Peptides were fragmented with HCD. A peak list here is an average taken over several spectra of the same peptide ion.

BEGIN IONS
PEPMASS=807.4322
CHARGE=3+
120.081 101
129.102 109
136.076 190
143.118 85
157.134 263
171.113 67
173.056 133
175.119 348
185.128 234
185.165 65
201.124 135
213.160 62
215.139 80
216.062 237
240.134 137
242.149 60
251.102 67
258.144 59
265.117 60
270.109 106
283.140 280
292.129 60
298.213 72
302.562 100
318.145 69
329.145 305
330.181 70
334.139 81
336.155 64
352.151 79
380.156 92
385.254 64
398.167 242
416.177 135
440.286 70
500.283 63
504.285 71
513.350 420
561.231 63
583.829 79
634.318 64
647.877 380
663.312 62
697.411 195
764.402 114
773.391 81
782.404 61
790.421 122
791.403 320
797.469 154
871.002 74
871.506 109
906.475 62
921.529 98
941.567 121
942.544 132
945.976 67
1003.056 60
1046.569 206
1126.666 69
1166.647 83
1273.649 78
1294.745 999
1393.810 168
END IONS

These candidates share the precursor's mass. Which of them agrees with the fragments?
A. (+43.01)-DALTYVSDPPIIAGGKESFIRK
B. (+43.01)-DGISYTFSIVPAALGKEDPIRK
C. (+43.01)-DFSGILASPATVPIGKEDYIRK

(B)
Per candidate, the matched b and y ions number 0 for A, 15 for B and 0 for C.

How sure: firm
Peaks accounted for:
- 513.350: y4
- 942.544: y8
- 1126.666: y10
- 1294.745: y12
- 647.877: y12^2
- 1393.810: y13
- 697.411: y13^2
- 797.469: y15^2
- 871.002: y16^2
- 921.529: y17^2
- 1003.056: y18^2
- 1046.569: y19^2
- 216.062: b2
- 329.145: b3
- 416.177: b4
- 129.102: y1-18
- 398.167: b4-18
- 561.231: b5-18
- 143.118: internal-GI-28
- 157.134: internal-AL-28
- 171.113: internal-GI
- 185.128: internal-AL
- 185.165: internal-IV-28
- 201.124: internal-IS
- 213.160: internal-IV
- 240.134: internal-PAA
- 242.149: internal-ALG
- 251.102: internal-SY
- 258.144: internal-KE
- 265.117: internal-YT
- 318.145: internal-TFS-18
- 334.139: internal-SYT-18
- 336.155: internal-TFS
- 352.151: internal-SYT
- 120.081: imm. F
- 136.076: imm. Y
- 871.506: y16^2 isotope